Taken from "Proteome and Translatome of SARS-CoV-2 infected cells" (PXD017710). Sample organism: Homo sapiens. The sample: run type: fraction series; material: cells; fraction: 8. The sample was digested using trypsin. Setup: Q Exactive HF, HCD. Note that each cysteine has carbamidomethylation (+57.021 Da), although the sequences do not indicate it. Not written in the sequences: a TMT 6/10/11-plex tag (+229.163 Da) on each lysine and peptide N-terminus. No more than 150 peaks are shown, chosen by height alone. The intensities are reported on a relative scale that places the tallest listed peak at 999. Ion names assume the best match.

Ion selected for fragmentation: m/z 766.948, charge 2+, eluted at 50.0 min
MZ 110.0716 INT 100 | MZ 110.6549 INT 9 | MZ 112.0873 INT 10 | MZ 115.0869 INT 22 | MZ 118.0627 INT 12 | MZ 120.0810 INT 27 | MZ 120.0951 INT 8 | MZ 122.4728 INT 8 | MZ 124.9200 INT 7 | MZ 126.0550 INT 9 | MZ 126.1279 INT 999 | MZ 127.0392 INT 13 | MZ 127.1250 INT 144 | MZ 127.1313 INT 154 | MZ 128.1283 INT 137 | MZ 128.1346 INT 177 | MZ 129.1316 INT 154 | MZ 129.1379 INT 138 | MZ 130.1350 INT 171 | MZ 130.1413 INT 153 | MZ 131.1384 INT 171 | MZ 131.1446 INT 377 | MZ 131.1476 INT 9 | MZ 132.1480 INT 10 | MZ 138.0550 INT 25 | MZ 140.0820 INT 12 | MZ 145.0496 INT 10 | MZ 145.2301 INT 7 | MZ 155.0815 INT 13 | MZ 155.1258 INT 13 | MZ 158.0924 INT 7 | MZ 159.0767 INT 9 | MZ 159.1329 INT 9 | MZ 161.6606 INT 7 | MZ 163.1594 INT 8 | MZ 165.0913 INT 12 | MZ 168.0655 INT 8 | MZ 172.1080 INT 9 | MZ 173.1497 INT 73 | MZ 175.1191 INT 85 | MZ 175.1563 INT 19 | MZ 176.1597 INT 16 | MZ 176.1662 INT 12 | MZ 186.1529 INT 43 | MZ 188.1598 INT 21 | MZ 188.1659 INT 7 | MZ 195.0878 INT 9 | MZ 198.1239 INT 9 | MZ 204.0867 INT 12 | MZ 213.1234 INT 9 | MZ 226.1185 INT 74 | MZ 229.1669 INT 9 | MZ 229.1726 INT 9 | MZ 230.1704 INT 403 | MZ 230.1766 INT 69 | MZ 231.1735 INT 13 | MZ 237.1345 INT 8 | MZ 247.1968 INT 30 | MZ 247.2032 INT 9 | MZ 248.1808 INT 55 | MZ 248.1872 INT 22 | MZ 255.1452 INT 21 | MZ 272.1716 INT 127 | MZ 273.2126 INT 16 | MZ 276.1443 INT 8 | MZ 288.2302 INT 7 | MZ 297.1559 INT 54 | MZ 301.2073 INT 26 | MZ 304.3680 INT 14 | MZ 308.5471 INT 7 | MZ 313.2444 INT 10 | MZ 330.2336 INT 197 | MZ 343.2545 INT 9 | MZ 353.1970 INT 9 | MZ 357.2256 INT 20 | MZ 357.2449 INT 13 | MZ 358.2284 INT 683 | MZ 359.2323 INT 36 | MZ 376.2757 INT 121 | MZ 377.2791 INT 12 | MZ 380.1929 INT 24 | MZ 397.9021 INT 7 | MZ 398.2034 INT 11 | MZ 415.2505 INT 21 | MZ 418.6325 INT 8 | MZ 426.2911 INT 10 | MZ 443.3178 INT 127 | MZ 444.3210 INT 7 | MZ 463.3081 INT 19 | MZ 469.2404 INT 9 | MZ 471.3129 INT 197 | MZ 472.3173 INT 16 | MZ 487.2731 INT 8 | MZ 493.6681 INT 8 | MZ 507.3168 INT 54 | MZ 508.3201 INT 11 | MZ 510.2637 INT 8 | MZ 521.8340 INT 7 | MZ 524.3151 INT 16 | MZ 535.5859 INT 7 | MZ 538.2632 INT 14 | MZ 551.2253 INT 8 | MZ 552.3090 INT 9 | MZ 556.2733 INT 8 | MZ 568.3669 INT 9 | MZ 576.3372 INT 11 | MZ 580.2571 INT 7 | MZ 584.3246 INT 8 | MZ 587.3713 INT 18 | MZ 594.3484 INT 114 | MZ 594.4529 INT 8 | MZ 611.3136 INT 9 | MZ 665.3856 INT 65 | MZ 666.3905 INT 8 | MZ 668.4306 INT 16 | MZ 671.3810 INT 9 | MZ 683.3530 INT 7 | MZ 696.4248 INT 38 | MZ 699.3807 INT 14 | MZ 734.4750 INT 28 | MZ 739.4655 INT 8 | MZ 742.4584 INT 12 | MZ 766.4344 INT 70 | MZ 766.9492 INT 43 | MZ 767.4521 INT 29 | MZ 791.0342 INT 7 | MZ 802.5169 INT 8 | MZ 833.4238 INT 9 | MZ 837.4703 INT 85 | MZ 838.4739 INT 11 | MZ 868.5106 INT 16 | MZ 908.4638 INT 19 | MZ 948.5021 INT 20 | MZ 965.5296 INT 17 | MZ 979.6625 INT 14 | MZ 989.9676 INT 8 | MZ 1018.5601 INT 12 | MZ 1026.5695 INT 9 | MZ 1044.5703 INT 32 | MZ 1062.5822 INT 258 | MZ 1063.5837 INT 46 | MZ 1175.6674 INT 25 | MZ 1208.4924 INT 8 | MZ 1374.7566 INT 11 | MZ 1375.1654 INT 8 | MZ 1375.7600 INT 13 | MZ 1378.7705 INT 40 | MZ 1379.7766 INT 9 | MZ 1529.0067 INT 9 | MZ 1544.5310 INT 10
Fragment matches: 376.2757: y(1) +K, 507.3168: y(2) +M, 594.3484: y(3) +S, 665.3856: y(4) +A, 837.4703: y(6) +AT, 965.5296: y(7) +Q, 1062.5822: y(8) +P, 1175.6674: y(9) +I, 358.2284: b(1) +Q, 471.3129: b(2) +I, 568.3669: b(3) +P, 696.4248: b(4) +Q, 868.5106: b(6) +AT, 1026.5695: b(8) +AS, 576.3372: y(3)-H2O, 948.5021: y(7)-NH3, 1044.5703: y(8)-H2O, 330.2336: a(1), 443.3178: a(2), 668.4306: a(4), 766.9492: precursor^2, 159.0767: AS internal, 198.1239: PQ-CO internal, 226.1185: PQ internal, 297.1559: PQA internal, 398.2034: PQAT internal, 469.2404: PQATA internal, 556.2733: PQATAS internal, 230.1704: intact tag, 126.1279: tag reporter, 127.1250: tag reporter, 127.1313: tag reporter, 128.1283: tag reporter, 128.1346: tag reporter, 129.1316: tag reporter, 129.1379: tag reporter, 130.1350: tag reporter, 130.1413: tag reporter, 131.1384: tag reporter, 131.1446: tag reporter, 131.1476: tag reporter, 132.1480: tag reporter M+1, 231.1735: intact tag M+1, 359.2323: b(1) M+1, 377.2791: y(1) M+1, 444.3210: a(2) M+1, 472.3173: b(2) M+1, 508.3201: y(2) M+1, 666.3905: y(4) M+1, 767.4521: precursor^2 M+1, 838.4739: y(6) M+1, 1063.5837: y(8) M+1
Matches: {"QIPQATASMK": "confident, 99%"}
Mods: only the fixed ones | Calculated monoisotopic mass: 1531.8798 Da | Explained intensity: 77% | Backbone bonds with an ion: 8 of 9 | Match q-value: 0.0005 | Protein: D-3-phosphoglycerate dehydrogenase (PHGDH, O43175) | Protein positions: 120-129 | Species: Homo sapiens | Precursor neutral mass: 1531.881 Da | Order taken from the database: A5-T6